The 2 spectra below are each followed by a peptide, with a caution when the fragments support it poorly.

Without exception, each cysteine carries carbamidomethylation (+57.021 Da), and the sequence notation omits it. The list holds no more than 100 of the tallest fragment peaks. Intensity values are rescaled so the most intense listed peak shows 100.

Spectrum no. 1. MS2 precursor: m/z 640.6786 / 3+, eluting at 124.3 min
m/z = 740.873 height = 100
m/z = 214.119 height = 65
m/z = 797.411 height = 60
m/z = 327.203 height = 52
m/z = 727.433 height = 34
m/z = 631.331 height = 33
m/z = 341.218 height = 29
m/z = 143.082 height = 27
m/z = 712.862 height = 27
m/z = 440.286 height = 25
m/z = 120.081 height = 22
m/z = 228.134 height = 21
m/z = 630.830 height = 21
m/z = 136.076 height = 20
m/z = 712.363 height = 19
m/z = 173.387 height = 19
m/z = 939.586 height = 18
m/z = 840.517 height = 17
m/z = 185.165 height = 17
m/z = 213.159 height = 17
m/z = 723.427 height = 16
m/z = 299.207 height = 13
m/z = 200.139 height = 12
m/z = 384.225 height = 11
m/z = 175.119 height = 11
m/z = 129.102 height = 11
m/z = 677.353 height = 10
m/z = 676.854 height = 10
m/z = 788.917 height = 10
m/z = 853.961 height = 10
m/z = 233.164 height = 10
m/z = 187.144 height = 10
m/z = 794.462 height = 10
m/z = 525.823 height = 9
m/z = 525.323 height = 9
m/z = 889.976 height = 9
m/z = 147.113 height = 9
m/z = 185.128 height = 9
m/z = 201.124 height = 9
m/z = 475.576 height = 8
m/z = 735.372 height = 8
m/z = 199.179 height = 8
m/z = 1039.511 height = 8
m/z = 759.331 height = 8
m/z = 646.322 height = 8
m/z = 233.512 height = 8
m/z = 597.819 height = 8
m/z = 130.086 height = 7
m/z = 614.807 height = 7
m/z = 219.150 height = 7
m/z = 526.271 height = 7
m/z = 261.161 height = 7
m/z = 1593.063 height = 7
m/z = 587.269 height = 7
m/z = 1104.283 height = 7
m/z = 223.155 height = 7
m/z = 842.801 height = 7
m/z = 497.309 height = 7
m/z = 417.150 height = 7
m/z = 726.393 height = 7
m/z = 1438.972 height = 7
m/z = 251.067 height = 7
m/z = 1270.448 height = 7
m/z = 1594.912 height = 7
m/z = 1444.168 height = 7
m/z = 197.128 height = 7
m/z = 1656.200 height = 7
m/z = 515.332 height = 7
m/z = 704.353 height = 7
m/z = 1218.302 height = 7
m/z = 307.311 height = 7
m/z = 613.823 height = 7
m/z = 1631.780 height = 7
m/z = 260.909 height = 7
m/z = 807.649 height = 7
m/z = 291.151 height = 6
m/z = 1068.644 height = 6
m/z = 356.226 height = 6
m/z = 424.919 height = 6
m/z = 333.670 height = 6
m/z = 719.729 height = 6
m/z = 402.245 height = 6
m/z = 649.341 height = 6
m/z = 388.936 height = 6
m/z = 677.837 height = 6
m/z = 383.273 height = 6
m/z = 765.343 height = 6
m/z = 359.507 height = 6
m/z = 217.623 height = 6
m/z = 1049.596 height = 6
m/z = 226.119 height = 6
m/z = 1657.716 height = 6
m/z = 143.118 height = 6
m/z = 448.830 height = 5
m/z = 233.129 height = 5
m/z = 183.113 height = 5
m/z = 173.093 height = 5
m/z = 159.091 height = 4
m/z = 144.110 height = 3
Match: (carb)-VAIIGYGSQGHAHALNLR
Match confidence: about even
Not ruled out: (carb)-VAILGYGSQGHAHALNLR (about even)
Assigned peaks, assuming the first:
y14 2+ 740.873
b2 214.119
y15 2+ 797.411
b3 327.203
internal-LNL 341.218
b1 143.082
y13 2+ iso1 712.862
b4 440.286
y12 2+ 630.830
Imm-Y 136.076
y13 2+ 712.363
y6 723.427
a3 299.207
y1 175.119
y16 2+ 853.961
y7 794.462
b5 497.309
y4 515.332
y3 402.245

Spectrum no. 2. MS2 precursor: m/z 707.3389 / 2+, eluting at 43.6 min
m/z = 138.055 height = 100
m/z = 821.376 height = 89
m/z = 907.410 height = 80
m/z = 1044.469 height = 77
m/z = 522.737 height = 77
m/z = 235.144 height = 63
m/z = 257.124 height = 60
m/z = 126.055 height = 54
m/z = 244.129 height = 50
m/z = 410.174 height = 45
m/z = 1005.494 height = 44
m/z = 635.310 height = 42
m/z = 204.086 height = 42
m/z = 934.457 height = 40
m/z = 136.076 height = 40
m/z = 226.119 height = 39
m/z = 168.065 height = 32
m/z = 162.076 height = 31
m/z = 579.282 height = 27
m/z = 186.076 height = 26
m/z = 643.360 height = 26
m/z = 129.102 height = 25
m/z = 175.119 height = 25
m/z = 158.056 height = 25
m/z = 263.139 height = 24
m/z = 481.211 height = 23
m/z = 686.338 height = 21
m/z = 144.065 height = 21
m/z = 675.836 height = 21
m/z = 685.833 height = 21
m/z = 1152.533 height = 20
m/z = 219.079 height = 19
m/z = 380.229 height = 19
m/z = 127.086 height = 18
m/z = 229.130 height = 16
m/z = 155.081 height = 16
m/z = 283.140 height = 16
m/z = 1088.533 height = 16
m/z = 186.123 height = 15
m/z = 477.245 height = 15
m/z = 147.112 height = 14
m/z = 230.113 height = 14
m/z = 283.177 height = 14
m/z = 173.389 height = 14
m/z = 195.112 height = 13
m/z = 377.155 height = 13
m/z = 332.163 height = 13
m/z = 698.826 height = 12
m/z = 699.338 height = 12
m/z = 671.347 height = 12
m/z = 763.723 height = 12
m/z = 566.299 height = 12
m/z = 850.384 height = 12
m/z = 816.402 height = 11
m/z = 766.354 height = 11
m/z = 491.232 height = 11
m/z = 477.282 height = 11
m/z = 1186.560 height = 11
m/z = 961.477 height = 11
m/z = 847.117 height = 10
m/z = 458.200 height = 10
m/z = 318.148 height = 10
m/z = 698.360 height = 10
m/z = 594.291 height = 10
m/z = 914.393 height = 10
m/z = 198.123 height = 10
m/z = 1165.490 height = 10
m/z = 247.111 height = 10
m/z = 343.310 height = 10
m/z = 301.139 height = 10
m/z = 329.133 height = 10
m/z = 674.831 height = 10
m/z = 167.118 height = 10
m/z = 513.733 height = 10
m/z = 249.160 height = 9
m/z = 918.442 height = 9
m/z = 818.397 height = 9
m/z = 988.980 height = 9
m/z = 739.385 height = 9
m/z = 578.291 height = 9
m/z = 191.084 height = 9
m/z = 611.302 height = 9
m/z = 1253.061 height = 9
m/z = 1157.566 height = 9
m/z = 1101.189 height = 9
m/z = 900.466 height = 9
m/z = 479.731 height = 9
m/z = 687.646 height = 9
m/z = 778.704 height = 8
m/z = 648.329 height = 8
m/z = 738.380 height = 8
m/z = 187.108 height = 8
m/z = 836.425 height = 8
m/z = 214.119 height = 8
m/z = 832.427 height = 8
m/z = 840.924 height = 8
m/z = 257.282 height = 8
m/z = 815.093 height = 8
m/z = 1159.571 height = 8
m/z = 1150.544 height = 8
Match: (carb)-NVIHGSDSVESAR
Match confidence: more likely than not
Not ruled out: n/a
Assigned peaks:
y9 907.410
y10 1044.469
y10 2+ 522.737
b2 257.124
y11 2+ 579.282
y1 175.119
b1 158.056
a2 229.130
precursor-NH3 2+ 698.826
y8 850.384
b7 766.354
y10-H2O 2+ 513.733
y11 1157.566
y6 648.329

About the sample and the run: Label-free metaproteomics of stool microbes from healthy volunteers and ulcerative colitis patients, run in parallel with 16S rRNA sequencing, to find proteins differing between the groups. A subset of samples was also enriched with a biotinylated fluorophosphonate probe to profile active serine hydrolases. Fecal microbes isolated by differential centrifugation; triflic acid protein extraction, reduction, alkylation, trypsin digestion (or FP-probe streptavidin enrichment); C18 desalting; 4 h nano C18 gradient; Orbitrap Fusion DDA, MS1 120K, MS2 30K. The sample: organism: human gut microbiota; material: fecal microbes (stool). Peptides were produced with trypsin as the protease. Mass spectrometer: Orbitrap Fusion. Fragmentation method: HCD.